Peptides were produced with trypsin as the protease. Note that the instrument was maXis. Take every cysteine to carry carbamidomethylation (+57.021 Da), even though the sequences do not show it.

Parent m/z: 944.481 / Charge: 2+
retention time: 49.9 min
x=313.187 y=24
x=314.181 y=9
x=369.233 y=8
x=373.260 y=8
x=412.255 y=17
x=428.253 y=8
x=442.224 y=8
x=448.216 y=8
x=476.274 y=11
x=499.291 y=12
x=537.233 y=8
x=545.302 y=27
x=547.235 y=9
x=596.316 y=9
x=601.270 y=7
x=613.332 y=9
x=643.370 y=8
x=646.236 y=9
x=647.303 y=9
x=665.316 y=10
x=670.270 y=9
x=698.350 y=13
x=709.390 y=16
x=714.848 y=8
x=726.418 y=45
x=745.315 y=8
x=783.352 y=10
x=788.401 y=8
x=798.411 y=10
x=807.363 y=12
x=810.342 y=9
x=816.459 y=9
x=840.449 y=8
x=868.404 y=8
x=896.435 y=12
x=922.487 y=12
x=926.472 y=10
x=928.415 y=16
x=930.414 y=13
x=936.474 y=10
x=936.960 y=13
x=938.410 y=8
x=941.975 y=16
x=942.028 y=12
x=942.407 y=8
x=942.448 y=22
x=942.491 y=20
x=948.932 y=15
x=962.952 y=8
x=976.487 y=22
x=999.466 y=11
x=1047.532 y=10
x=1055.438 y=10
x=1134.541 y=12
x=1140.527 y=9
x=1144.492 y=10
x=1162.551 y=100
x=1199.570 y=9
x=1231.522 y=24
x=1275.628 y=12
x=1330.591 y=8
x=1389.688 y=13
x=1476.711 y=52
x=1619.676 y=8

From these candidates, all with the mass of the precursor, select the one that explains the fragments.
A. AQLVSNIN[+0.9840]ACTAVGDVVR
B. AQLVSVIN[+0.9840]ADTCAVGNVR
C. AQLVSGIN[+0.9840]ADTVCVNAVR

AQLVSNIN[+0.9840]ACTAVGDVVR (A). The number of matched b and y ions is 15 for A, 6 for B and 6 for C.

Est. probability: 98%
Fragment assignments: y11 1162.551, y14 1476.711, b7 726.418, y5 545.302, b3 313.187, y9 976.487, b4 412.255, b7-NH3 709.390, y13 1389.688, y12 1275.628, b5 499.291, y10 1047.532, y8 816.459, b6 613.332, internal-QLVS 428.253, y3 373.260, y15 2+ 788.401